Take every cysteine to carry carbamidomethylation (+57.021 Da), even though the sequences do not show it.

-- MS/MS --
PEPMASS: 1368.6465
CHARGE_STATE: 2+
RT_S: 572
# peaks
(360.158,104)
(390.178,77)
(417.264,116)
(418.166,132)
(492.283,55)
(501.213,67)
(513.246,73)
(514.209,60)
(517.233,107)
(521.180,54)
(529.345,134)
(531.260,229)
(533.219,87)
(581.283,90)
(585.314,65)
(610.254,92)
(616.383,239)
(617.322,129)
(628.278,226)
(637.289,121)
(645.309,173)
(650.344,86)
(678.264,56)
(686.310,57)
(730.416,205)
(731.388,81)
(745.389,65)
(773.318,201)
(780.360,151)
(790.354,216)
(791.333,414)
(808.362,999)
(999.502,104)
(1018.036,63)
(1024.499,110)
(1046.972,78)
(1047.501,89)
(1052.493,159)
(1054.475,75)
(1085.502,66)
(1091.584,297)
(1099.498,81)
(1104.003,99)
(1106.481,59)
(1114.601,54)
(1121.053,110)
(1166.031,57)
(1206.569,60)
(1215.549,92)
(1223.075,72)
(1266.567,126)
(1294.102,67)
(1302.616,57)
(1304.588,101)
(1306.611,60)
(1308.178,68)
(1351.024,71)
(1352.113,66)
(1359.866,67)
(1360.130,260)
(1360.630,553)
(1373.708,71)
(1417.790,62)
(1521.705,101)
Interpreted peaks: 513.246 is b5-H2O; 529.345 is y4; 531.260 is b5; 616.383 is y5; 628.278 is b6-NH3; 645.309 is b6; 730.416 is y6; 790.354 is b7-H2O; 791.333 is b7-NH3; 808.362 is b7; 1052.493 is b9; 1091.584 is y9; 1215.549 is b10; 1360.130 is p-NH3++; 1360.630 is p-NH3++ M+1; 1521.705 is y13
Best candidate: IGTCVNYPFYNNSDPTYNSILQR (fairly high, 90%)
Chemical formula: C121H178N32O39S
Theoretical neutral mass: 2735.2650 Da
Error: +4.9 ppm
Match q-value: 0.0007
Protein match: Endo-1,4-beta-xylanase Z (xynZ, P10478)
Protein positions: 529-551
Protein's organism: Acetivibrio thermocellus
Measured neutral mass: 2735.278 Da
Order not fixed by the main ion series: I1-V5, P8-F9, N11-D14, P15-Y17, I20-R23

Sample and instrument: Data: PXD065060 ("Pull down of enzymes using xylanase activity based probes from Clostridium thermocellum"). Organism of origin: Acetivibrio thermocellus DSM 2360. Sample conditions: strain: DSM 2360; material: secretome; medium: MTC medium with cellobiose. Protease for the digest: trypsin. Source instrument: timsTOF HT.